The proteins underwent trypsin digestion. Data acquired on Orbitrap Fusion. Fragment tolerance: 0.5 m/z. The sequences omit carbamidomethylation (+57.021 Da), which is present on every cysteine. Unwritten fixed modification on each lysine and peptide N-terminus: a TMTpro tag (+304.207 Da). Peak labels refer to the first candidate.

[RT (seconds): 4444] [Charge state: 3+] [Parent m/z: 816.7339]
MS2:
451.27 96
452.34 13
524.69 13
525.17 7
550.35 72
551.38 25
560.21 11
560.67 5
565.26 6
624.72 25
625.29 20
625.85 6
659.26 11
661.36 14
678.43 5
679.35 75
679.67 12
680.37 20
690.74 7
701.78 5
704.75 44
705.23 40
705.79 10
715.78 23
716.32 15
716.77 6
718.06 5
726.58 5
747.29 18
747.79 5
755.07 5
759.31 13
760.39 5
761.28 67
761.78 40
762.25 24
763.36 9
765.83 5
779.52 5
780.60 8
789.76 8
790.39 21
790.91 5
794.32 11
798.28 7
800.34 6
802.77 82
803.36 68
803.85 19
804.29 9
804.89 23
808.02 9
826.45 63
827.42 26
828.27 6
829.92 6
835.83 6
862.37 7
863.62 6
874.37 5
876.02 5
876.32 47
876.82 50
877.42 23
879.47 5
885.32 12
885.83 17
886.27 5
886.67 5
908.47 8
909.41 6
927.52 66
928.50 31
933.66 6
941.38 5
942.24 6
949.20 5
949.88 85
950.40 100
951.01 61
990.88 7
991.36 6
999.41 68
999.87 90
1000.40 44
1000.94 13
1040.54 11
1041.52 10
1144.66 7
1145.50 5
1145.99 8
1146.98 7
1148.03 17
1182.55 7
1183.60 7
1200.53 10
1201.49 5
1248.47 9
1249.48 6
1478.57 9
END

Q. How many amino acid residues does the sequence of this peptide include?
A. It has 15 residues.

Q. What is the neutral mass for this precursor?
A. Applying (m/z − 1.00728) × 3 yields 2447.180 Da.

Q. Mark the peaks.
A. y1 (451.27), y2 (550.35), y3 (679.35), y4 (826.45), y5 (927.52), y6 (1040.54), y7 (1200.53), b2 (565.26), b4 (759.31), b6(2+) (524.69), b7(2+) (560.21), b8 (1248.47), b8(2+) (624.72), b9(2+) (704.75), b10(2+) (761.28), b12(2+) (885.83), b13(2+) (950.40), b14(2+) (999.87), y3-H2O (661.36), y7-NH3 (1183.60), b11-H2O(2+) (802.77), b12-H2O(2+) (876.32), y1 M+1 (452.34), y2 M+1 (551.38), b4 M+1 (760.39), y4 M+1 (827.42), y5 M+1 (928.50), y7 M+1 (1201.49), b8 M+1 (1249.48)

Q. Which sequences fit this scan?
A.
#1 MEGHCEAECLTFEVK (prob. 0.99)